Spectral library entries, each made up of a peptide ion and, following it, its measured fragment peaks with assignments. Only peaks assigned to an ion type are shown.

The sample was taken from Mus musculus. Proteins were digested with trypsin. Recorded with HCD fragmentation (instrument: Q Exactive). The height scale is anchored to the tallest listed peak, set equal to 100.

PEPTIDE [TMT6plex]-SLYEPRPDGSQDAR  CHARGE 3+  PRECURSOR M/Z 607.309
1081.496=3 "y10-NH3"
845.372=15 "y8"
787.883=19 "b12++"
748.320=3 "y7"
722.390=29 "b4"
694.395=10 "a4"
666.342=2 "b10++"
633.293=18 "y6"
600.223=3 "int. PDGSQD"
594.314=9 "b8++"
593.348=19 "b3"
565.352=5 "a3"
549.766=24 "y10++"
541.254=2 "y10-NH3++"
488.275=5 "b6++"
466.240=8 "int. PRPD"
430.285=18 "b2"
423.189=2 "y8++"
402.290=4 "a2"
317.201=12 "b1"
289.206=3 "a1"
254.160=10 "int. PR"
246.155=100 "y2"
230.170=20 "tag ion"
229.129=9 "y2-NH3"
175.118=22 "y1"
158.092=9 "y1-NH3"
136.075=9 "immonium Y"
112.087=7 "immonium R-NH3"
102.055=4 "immonium E"
101.071=3 "immonium Q"
Confidence: almost certain

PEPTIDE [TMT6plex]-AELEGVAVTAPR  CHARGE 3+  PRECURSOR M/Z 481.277
899.501=10 "b7"
828.465=18 "b6"
800.470=12 "a6"
770.451=6 "y8"
729.397=100 "b5"
672.375=30 "b4"
644.381=8 "a4"
614.361=47 "y6"
543.329=61 "b3"
525.318=5 "b3-H2O"
515.338=10 "a3"
444.256=70 "y4"
430.249=48 "b2"
402.255=8 "a2"
343.209=20 "y3"
326.182=8 "y3-NH3"
301.207=13 "b1"
273.212=6 "a1"
272.171=16 "y2"
255.145=52 "y2-NH3"
230.170=30 "tag ion"
175.119=36 "y1"
171.113=9 "int. VA"
158.092=8 "y1-NH3"
157.097=5 "int. GV"
143.118=25 "int. VA-CO"
112.087=6 "immonium R-NH3"
102.055=23 "immonium E"
Confidence: almost certain

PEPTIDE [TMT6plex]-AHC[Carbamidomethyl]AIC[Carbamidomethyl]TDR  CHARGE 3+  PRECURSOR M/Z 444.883
895.375=9 "y7"
735.344=20 "y6"
669.331=7 "b4"
664.308=29 "y5"
598.299=11 "b3"
551.224=54 "y4"
534.196=9 "y4-NH3"
438.266=84 "b2"
410.271=27 "a2"
391.193=13 "y3"
335.171=14 "b4++"
301.207=51 "b1"
299.652=46 "b3++"
290.146=7 "y2"
273.212=16 "a1"
273.119=9 "y2-NH3"
230.170=67 "tag ion"
219.637=26 "b2++"
175.119=69 "y1"
158.092=12 "y1-NH3"
133.043=100 "immonium C(cam)"
112.087=9 "immonium R-NH3"
110.072=52 "immonium H"
Confidence: almost certain

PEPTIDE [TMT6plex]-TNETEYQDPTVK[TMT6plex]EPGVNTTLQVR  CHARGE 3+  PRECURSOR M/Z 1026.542
1868.080=7 "y15"
1570.912=9 "y12"
1213.652=17 "y11"
1210.541=81 "b8"
1193.518=5 "b8-NH3"
1192.531=5 "b8-H2O"
1095.513=12 "b7"
1084.609=61 "y10"
1020.541=6 "prec-H2O+++"
997.508=15 "b13++"
987.558=4 "y9"
967.456=13 "b6"
934.542=100 "y15++"
932.986=12 "b12++"
925.538=7 "y15-H2O++"
912.531=7 "y8-H2O"
835.494=8 "y13++"
831.468=6 "y7"
804.393=26 "b5"
785.957=12 "y12++"
784.476=15 "int. PTVK[TMT6plex]E"
776.394=5 "a5"
675.350=11 "b4"
655.433=8 "int. PTVK[TMT6plex]"
574.303=16 "b3"
546.308=6 "a3"
445.260=7 "b2"
331.217=8 "b1"
303.223=4 "a1"
230.170=46 "tag ion"
175.119=22 "y1"
158.092=5 "y1-NH3"
136.076=7 "immonium Y"
Confidence: almost certain

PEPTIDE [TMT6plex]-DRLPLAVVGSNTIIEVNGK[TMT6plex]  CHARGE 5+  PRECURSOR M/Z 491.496
994.623=12 "b7"
895.556=15 "b6"
775.449=17 "y5"
726.921=24 "b12++"
717.915=41 "b12-H2O++"
676.397=47 "b11++"
667.392=16 "b11-H2O++"
646.408=18 "y4"
629.382=14 "y4-NH3"
619.376=29 "b10++"
610.371=23 "b10-H2O++"
575.860=55 "b9++"
547.343=84 "y3"
530.313=64 "y3-NH3"
497.815=90 "b7++"
448.281=66 "b6++"
433.297=100 "y2"
412.762=14 "b5++"
376.275=96 "y1"
243.134=34 "int. IE"
230.170=59 "tag ion"
215.139=24 "int. TI"
187.144=17 "int. TI-CO"
102.055=31 "immonium E"
Confidence: almost certain